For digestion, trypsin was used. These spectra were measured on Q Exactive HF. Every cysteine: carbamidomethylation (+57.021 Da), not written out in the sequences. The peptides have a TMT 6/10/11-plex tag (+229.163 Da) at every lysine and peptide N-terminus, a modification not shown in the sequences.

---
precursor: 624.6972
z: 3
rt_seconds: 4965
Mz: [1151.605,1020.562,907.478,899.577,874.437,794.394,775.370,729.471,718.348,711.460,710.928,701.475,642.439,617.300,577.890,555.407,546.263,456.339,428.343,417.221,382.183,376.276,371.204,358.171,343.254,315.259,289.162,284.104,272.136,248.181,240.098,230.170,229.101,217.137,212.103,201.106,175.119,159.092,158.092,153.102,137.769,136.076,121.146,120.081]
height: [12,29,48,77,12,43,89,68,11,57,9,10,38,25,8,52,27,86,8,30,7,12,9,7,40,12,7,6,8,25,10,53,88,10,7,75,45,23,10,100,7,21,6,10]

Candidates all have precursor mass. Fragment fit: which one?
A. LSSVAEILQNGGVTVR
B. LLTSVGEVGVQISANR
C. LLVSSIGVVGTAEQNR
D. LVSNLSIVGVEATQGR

Candidate C. The b and y ions that match come to 2 for A, 4 for B, 14 for C and 2 for D.

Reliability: confident
Fragment annotation: y1 at 175.119, y2 at 289.162, y3 at 417.221, y4 at 546.263, y5 at 617.300, y6 at 718.348, y7 at 775.370, y8 at 874.437, b1 at 343.254, b2 at 456.339, b3 at 555.407, b4 at 642.439, b5 at 729.471, b7 at 899.577, y1-NH3 at 158.092, y2-NH3 at 272.136, b5-H2O at 711.460, a1 at 315.259, a2 at 428.343, a5 at 701.475, cleaved tag at 230.170